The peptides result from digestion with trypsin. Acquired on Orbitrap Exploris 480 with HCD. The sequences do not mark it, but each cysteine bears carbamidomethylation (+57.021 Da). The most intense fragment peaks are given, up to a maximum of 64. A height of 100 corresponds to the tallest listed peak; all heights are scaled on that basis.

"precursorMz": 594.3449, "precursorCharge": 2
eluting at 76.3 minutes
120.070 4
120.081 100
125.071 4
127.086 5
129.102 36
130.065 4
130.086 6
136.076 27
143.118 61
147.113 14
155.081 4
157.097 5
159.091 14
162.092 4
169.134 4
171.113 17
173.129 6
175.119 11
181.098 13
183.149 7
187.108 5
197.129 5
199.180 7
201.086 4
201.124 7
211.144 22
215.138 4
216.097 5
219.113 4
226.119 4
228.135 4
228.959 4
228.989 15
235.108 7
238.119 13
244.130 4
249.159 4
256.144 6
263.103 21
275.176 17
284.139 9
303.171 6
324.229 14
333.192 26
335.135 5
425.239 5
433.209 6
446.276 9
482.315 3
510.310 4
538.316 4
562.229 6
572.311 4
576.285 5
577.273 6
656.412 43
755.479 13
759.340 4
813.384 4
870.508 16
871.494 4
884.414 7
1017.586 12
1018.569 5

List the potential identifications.
- GLFDVPLIWK (confidence 0.99)

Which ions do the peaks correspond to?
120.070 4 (?)
120.081 100 (imm. F)
125.071 4 (?)
127.086 5 (?)
129.102 36 (y1-18)
130.065 4 (?)
130.086 6 (y1-17)
136.076 27 (?)
143.118 61 (a2)
147.113 14 (y1)
155.081 4 (?)
157.097 5 (?)
159.091 14 (imm. W)
162.092 4 (?)
169.134 4 (internal VP-28)
171.113 17 (b2)
173.129 6 (?)
175.119 11 (?)
181.098 13 (?)
183.149 7 (internal PL-28)
187.108 5 (?)
197.129 5 (internal VP)
199.180 7 (?)
201.086 4 (?)
201.124 7 (?)
211.144 22 (internal PL)
215.138 4 (?)
216.097 5 (?)
219.113 4 (?)
226.119 4 (?)
228.135 4 (?)
228.959 4 (?)
228.989 15 (?)
235.108 7 (internal FD-28)
238.119 13 (?)
244.130 4 (?)
249.159 4 (?)
256.144 6 (?)
263.103 21 (internal FD)
275.176 17 (?)
284.139 9 (?)
303.171 6 (?)
324.229 14 (internal PLI)
333.192 26 (y2)
335.135 5 (?)
425.239 5 (internal DVPL)
433.209 6 (b4)
446.276 9 (y3)
482.315 3 (?)
510.310 4 (internal PLIW)
538.316 4 (?)
562.229 6 (?)
572.311 4 (?)
576.285 5 (?)
577.273 6 (?)
656.412 43 (y5)
755.479 13 (y6)
759.340 4 (?)
813.384 4 (?)
870.508 16 (y7)
871.494 4 (?)
884.414 7 (?)
1017.586 12 (y8)
1018.569 5 (?)

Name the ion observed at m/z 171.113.
Ion b2 is the peak at m/z 171.113: the first 2 residues (GL), charge 1+.